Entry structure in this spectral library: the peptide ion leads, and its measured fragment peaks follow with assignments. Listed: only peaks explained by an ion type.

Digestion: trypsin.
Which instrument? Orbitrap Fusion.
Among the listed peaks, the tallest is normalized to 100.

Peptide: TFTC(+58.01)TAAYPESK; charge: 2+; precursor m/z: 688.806
<pre>
120.082 ... 10 imm F
129.103 ... 4 y1-H2O
136.078 ... 3 imm Y
147.114 ... 3 y1
221.131 ... 100 a2
234.148 ... 25 y2
235.077 ... 9 int(TC(+58.01)-CO)
249.127 ... 29 b2
263.074 ... 7 int(TC(+58.01))
332.164 ... 6 b3-H2O
345.184 ... 4 y3-H2O
350.174 ... 8 b3
424.721 ... 3 y8-H2O²⁺
442.235 ... 6 y4-H2O
460.246 ... 89 y4
605.299 ... 4 y5-H2O
623.311 ... 20 y5
629.280 ... 4 y11-H2O²⁺
679.811 ... 3 parent-H2O²⁺
694.349 ... 24 y6
765.388 ... 23 y7
848.422 ... 4 y8-H2O
866.435 ... 25 y8
1027.446 ... 17 y9
1128.497 ... 32 y10
</pre>
Certainty: 0.99